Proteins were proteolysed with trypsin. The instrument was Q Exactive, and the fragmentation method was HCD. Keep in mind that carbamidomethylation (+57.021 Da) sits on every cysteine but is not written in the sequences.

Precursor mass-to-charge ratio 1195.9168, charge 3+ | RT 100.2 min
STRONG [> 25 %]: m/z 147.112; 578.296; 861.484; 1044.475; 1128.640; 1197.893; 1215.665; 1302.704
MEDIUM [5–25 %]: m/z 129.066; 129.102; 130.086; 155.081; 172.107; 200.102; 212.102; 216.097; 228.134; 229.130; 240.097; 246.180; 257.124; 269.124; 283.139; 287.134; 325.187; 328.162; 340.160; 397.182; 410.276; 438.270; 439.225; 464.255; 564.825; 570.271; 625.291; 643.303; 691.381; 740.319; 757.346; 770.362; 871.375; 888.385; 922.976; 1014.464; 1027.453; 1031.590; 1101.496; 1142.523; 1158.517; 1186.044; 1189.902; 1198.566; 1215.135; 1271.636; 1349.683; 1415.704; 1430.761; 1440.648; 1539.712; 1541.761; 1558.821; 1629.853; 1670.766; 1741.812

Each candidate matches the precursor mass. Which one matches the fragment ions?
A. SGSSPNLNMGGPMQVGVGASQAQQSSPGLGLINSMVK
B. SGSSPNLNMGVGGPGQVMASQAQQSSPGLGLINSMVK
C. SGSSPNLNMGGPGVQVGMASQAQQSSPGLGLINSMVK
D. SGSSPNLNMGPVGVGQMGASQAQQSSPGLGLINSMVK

(B)
b and y ions with a match: 21 for A, 26 for B, 22 for C and 22 for D.

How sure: 0.99
Fragment annotation: 129.10 (y(1)-18); 130.09 (y(1)-17); 147.11 (y(1)); 155.08 (int GP); 172.11 (int QA-28); 200.10 (int QA); 212.10 (int PN); 216.10 (int SQ); 228.13 (int NL); 229.13 (int QQ-28); 246.18 (y(2)); 257.12 (int QQ); 269.12 (int GGPG); 283.14 (int PGQ); 287.13 (int ASQ); 325.19 (int PNL); 328.16 (int QAQ); 340.16 (int GPGQ); 438.27 (int PGLGL); 464.26 (y(4)); 564.83 (y(11)^2+); 570.27 (int PNLNM); 578.30 (y(5)); 625.29 (b(7)-18); 643.30 (b(7)); 691.38 (y(6)); 740.32 (b(8)-17); 757.35 (b(8)); 861.48 (y(8)); 888.39 (b(9)); 922.98 (y(18)^2+); 1027.45 (b(11)-17); 1031.59 (y(10)); 1044.48 (b(11)); 1101.50 (b(12)); 1128.64 (y(11)); 1158.52 (b(13)); 1189.90 (precursor-18^3+); 1215.67 (y(12)); 1271.64 (y(26)^2+); 1302.70 (y(13)); 1349.68 (y(28)^2+); 1430.76 (y(14)); 1440.65 (b(16)); 1539.71 (b(17)); 1558.82 (y(15)); 1629.85 (y(16)); 1670.77 (b(18))